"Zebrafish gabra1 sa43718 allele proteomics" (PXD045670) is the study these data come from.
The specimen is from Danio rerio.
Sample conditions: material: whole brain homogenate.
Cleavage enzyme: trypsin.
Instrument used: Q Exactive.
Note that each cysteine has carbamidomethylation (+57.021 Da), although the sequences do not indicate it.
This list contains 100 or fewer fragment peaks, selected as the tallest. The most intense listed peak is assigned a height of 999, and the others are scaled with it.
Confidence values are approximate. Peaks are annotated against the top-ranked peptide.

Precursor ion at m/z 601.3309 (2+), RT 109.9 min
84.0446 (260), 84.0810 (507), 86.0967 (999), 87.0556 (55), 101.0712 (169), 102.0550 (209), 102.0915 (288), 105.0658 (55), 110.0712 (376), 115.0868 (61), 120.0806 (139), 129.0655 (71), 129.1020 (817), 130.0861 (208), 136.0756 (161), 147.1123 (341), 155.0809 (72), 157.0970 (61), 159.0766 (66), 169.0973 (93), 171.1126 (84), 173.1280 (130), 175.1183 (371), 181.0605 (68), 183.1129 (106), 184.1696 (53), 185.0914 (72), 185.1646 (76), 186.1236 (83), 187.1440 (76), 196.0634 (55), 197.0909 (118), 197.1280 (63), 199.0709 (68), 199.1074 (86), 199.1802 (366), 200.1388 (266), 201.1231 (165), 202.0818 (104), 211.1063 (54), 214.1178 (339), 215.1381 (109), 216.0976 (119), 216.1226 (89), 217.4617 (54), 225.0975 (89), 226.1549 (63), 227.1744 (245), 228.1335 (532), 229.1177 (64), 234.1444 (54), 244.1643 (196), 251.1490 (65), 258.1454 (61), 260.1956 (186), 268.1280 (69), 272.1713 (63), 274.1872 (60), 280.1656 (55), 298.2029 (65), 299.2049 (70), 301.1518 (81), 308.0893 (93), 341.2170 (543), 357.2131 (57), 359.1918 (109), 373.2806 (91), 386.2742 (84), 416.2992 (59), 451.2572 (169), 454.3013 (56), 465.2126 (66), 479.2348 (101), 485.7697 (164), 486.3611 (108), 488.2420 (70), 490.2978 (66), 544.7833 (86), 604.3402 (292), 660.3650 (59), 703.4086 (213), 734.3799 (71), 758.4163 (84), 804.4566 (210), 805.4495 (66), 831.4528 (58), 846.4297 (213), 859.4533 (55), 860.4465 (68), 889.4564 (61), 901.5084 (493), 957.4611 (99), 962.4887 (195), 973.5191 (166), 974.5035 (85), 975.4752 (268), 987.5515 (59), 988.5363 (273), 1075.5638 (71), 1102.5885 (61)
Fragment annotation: 86.0967 (immonium L/I); 901.5084 (y8); 175.1183 (y1); 214.1178 (b2); 604.3402 (y5); 988.5363 (y9); 703.4086 (y6); 804.4566 (y7); 451.2572 (y8^2+); 485.7697 (y9-H2O^2+); 197.0909 (b2-NH3); 186.1236 (a2); 301.1518 (b3); 490.2978 (y4); 1102.5885 (y10); 87.0556 (immonium N)
Candidate: VNSPTVNTTLR [confident, 99%]
Mods: none
Theoretical neutral mass: 1200.6463 Da
Mass error: +0.8 ppm
Share of listed intensity explained: 26%
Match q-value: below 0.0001
Taxon: Danio rerio
Observed mass: 1200.647 Da
Order taken from the database: T8-L10